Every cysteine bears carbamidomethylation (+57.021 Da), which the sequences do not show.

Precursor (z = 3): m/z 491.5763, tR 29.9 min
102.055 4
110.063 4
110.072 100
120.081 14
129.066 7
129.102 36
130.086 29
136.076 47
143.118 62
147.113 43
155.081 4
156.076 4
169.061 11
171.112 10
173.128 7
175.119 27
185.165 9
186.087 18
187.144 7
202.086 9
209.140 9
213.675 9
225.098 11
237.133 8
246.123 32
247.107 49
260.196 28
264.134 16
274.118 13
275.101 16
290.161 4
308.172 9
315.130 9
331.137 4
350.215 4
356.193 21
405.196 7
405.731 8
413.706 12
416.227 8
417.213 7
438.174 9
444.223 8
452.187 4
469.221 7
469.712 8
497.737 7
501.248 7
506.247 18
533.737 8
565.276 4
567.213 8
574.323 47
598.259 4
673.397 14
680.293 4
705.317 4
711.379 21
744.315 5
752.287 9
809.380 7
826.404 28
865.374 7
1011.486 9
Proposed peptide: QYGIGQN[Deamidated]HGQEIK (near certain)
PTMs: deamidation on N7; Molecular formula: C63H97N19O22; Calculated monoisotopic mass: 1471.7056 Da; Precursor error: +1.0 ppm; Cleavages seen: 6 of 12; From protein: Alpha-macroglobulin receptor-binding domain-containing protein (DPMN_187016, A0A9D4DN83)
Assigned peaks: imm. H (110.072); int. GI-CO (143.118); imm. Y (136.076); y5 (574.323); y1 (147.113); y1-H2O (129.102); y1-NH3 (130.086); y2 (260.196); y7 (826.404); y6++ (356.193); y6 (711.379); y9++ (506.247); int. GQ (186.087); a2 (264.134); b2-NH3 (275.101); b2-H2O (274.118); y7++ (413.706); int. GI (171.112); int. GQN[Deamidated]H (438.174); y9 (1011.486); int. GQE (315.130); b4-H2O (444.223); b10-H2O++ (533.737); b9-H2O++ (469.712); y9-NH3++ (497.737); y7-NH3 (809.380); y8-NH3++ (469.221); y7-NH3++ (405.196); b5-H2O (501.248); b11-H2O++ (598.259); b3-H2O (331.137); int. HGQE (452.187); imm. E (102.055)

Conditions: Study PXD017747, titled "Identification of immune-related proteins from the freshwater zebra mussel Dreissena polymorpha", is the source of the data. Material from Dreissena polymorpha was analysed. The peptides come from proteins digested with trypsin. MS/MS acquired on Q Exactive HF.